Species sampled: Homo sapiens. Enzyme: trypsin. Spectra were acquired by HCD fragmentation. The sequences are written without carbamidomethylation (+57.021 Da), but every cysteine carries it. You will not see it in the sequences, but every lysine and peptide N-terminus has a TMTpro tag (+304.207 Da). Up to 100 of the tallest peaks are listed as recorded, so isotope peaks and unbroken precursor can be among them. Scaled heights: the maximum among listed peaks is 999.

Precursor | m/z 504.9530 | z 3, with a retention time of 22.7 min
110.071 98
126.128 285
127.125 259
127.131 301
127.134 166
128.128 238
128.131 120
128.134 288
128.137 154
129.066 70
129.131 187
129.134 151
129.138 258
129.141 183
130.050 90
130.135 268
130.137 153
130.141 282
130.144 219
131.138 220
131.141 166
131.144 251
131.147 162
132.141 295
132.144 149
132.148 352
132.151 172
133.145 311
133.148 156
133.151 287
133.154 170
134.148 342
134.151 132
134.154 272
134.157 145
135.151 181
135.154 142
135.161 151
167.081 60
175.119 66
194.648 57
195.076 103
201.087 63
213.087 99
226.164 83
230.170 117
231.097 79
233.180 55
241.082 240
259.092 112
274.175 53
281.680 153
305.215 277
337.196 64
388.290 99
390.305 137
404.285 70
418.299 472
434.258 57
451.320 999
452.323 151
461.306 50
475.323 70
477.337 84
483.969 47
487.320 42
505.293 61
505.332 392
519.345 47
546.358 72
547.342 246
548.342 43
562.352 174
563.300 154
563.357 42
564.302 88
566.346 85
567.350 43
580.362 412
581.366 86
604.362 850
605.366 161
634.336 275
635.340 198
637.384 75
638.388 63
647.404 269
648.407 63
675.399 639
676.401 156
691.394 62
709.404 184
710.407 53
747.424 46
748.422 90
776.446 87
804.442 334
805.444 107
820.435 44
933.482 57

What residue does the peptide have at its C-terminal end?
The residue is lysine (K).

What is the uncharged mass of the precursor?
Mass (neutral) 1511.837 Da, computed as (m/z − 1.00728) × 3.

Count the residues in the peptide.
8 residues long.

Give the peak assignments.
[(451.320, "y1"), (226.164, "y1^2"), (580.362, "y2"), (709.404, "y3"), (418.299, "b1"), (547.342, "b2"), (604.362, "b3"), (675.399, "b4"), (804.442, "b5"), (933.482, "b6"), (562.352, "y2-H2O"), (281.680, "y2-H2O^2"), (691.394, "y3-H2O"), (820.435, "y4-H2O"), (390.305, "a1"), (519.345, "a2"), (647.404, "a4"), (776.446, "a5"), (129.066, "internal GA"), (201.087, "internal AE"), (231.097, "internal EE-CO"), (241.082, "internal EE-H2O"), (259.092, "internal EE"), (305.215, "tag ion"), (126.128, "tag reporter"), (127.125, "tag reporter"), (127.131, "tag reporter"), (127.134, "tag reporter"), (128.128, "tag reporter"), (128.131, "tag reporter"), (128.134, "tag reporter"), (128.137, "tag reporter"), (129.131, "tag reporter"), (129.134, "tag reporter"), (129.138, "tag reporter"), (129.141, "tag reporter"), (130.135, "tag reporter"), (130.137, "tag reporter"), (130.141, "tag reporter"), (130.144, "tag reporter"), (131.138, "tag reporter"), (131.141, "tag reporter"), (131.144, "tag reporter"), (131.147, "tag reporter"), (132.141, "tag reporter"), (132.144, "tag reporter"), (132.148, "tag reporter"), (132.151, "tag reporter"), (133.145, "tag reporter"), (133.148, "tag reporter"), (133.151, "tag reporter"), (133.154, "tag reporter"), (134.148, "tag reporter"), (134.151, "tag reporter"), (134.154, "tag reporter"), (134.157, "tag reporter"), (135.151, "tag reporter"), (135.154, "tag reporter"), (135.161, "tag reporter"), (452.323, "y1 isotope"), (548.342, "b2 isotope"), (563.357, "y2-H2O isotope"), (581.366, "y2 isotope"), (605.366, "b3 isotope"), (648.407, "a4 isotope"), (676.401, "b4 isotope"), (710.407, "y3 isotope"), (805.444, "b5 isotope")]

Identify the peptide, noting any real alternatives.
LEGAEEEK [firm]

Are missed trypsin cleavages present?
No missed cleavages.

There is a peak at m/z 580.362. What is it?
m/z 580.362: y2, the last 2 residues (EK), charge 1+.

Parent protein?
SWI/SNF complex subunit SMARCC1 (SMARCC1, Q92922), residues 773 to 780.

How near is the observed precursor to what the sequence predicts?
Expected m/z 504.9516; deviation +2.9 ppm.